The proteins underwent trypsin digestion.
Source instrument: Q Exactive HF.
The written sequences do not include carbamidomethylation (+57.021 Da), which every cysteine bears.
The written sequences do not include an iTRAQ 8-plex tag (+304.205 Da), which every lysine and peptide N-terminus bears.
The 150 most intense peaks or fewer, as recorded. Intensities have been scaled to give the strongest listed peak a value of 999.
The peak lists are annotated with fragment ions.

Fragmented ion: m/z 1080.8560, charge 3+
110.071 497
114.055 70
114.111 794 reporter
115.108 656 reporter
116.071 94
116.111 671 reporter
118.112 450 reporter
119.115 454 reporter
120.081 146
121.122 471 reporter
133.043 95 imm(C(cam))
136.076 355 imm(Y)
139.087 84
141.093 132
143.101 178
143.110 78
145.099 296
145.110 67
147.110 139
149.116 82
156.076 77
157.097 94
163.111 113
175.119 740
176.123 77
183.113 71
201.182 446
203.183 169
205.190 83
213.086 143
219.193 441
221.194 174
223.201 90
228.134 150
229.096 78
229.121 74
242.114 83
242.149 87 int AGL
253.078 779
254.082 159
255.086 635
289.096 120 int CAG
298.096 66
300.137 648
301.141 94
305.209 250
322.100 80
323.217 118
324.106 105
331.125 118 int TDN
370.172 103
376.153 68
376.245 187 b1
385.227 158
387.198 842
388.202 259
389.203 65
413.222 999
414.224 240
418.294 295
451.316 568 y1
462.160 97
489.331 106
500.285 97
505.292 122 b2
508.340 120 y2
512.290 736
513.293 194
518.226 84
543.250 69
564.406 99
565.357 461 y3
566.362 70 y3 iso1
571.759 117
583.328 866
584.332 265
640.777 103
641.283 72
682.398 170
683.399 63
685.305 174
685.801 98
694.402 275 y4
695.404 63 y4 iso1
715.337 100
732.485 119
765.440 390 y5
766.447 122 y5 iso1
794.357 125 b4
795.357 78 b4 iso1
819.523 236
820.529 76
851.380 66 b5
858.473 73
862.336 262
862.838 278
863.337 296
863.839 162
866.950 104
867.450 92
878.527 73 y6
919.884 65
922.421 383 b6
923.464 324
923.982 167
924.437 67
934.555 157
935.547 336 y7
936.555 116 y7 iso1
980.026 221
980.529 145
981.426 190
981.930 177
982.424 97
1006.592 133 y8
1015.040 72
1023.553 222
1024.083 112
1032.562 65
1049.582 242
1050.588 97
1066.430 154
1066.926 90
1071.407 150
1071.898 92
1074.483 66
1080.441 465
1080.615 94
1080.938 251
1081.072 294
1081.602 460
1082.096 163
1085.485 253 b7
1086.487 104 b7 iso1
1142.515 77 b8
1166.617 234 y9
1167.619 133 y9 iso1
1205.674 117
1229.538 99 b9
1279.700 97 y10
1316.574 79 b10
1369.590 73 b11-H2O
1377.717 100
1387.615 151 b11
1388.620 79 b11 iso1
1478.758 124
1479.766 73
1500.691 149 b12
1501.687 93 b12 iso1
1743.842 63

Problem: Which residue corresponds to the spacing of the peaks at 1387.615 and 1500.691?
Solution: Observed difference: 113.076. Matching residue: leucine or isoleucine (L/I). Residue mass: 113.084.

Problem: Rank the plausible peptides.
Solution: AECEGAYGSSAITDNMICAGLAEGGK (confidence 99%)

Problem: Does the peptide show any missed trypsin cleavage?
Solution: No, none.

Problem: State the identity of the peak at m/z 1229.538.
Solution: m/z 1229.538 is due to b9, that is, the first 9 residues (AECEGAYGS), charge 1+.

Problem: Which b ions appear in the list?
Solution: b1, b2, b4, b5, b6, b7, b8, b9, b10, b11 and b12.

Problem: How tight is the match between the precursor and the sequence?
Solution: Calculation gives m/z 1080.8526, hence an error of +3.2 ppm.